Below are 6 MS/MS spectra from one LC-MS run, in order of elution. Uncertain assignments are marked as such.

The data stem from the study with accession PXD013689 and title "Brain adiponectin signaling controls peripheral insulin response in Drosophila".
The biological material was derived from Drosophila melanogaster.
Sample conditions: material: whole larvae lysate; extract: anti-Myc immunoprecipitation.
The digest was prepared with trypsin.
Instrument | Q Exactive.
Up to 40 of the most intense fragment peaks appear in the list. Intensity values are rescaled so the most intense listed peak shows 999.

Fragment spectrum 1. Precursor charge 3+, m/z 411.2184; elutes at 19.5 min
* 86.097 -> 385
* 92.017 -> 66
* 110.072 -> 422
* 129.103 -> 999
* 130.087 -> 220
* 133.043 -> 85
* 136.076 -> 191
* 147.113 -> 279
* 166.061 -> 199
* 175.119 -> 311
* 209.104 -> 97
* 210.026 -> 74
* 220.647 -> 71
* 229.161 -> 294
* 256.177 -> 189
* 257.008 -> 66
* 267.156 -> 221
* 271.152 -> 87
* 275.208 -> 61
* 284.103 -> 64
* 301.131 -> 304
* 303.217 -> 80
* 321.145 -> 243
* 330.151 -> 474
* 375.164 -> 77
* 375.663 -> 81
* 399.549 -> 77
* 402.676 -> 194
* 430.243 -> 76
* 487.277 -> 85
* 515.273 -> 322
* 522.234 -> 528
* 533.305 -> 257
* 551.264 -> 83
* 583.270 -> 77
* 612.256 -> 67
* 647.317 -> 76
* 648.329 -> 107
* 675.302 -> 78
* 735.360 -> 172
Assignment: RVPGSSDTERK (98%)
Formula: C49H86N18O19 | Explained intensity: 32% | Backbone bonds with an ion: 6 of 10 | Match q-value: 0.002 | Protein's organism: Drosophila melanogaster
Assignments: y1-H2O+ = 129.103, y1-NH3+ = 130.087, y1+ = 147.113, b2+ = 256.177, y4++ = 267.156, y2+ = 303.217, y4+ = 533.305, y5+ = 648.329, y6+ = 735.360

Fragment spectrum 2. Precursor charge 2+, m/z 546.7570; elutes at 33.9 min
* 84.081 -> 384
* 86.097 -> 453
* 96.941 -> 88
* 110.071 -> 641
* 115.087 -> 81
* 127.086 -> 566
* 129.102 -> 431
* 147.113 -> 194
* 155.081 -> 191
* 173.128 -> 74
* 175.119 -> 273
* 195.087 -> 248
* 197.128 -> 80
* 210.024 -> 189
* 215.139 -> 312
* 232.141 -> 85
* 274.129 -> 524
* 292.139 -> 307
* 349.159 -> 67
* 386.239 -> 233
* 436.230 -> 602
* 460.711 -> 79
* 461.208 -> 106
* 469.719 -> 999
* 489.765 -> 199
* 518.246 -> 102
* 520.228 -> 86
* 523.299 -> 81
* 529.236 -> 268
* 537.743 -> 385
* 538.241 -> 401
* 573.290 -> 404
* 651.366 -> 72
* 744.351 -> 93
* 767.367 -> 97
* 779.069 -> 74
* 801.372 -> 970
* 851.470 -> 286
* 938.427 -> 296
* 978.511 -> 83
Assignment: no peptide assigned

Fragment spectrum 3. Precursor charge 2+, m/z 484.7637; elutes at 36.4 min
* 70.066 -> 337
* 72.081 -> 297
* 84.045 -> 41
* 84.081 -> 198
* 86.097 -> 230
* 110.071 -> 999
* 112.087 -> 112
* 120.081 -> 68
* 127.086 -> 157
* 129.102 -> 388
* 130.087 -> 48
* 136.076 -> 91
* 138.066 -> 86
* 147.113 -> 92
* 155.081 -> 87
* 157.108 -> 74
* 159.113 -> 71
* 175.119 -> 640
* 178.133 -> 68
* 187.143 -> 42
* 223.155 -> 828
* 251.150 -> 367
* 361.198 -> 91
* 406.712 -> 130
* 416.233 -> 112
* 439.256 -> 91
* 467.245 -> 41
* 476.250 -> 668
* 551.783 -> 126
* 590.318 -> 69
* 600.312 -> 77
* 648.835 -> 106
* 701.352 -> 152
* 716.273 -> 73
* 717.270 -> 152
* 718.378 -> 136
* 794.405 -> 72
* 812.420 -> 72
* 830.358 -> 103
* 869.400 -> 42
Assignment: HIQC(cam)VRR (75%)
Assignments: imm V = 72.081, imm Q-NH3 = 84.045, imm L/I = 86.097, imm H = 110.071, imm R-NH3 = 112.087, y1-H2O+ = 157.108, y1+ = 175.119, a2+ = 223.155, b2+ = 251.150, b3-H2O+ = 361.198, y6++ = 416.233, p-NH3++ = 476.250, y4+ = 590.318, y5-NH3+ = 701.352, y5+ = 718.378, b6+ = 794.405

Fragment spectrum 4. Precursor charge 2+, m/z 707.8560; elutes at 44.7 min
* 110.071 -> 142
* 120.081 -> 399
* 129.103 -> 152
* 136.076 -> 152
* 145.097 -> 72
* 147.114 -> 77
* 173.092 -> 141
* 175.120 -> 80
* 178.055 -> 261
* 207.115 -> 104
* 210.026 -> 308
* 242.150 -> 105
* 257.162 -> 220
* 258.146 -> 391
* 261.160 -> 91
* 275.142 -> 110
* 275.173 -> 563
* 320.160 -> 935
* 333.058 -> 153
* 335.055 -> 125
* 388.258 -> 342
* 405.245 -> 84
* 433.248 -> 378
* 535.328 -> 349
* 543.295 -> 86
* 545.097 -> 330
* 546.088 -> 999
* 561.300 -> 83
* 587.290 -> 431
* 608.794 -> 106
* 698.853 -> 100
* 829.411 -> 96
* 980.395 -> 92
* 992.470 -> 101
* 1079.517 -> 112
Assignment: unknown

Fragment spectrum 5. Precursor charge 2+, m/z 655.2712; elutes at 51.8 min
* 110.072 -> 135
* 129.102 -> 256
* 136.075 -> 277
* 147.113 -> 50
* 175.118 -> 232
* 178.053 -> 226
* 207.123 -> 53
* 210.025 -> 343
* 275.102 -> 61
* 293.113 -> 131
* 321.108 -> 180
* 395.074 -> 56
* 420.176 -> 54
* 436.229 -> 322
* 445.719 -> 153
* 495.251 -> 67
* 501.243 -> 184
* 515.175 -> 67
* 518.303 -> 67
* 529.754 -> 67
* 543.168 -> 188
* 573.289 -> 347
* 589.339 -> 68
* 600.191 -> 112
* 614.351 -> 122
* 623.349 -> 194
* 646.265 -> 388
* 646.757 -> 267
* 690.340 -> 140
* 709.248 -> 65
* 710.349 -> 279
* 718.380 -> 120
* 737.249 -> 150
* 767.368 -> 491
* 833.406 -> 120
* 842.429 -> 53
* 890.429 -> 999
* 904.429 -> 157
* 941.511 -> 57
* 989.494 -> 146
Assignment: unassigned

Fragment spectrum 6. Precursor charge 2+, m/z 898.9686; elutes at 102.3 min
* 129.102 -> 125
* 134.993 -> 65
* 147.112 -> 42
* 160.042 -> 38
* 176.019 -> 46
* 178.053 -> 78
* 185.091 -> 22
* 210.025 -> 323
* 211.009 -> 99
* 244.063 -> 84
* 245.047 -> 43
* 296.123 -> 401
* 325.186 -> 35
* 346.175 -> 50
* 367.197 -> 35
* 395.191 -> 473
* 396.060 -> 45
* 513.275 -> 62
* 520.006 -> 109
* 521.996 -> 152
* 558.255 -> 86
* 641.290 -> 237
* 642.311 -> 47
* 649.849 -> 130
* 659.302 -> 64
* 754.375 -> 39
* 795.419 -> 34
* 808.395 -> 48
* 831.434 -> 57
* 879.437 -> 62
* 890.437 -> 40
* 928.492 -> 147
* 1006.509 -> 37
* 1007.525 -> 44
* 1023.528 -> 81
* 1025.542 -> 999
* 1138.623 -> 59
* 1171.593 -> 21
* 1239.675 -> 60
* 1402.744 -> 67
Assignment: none found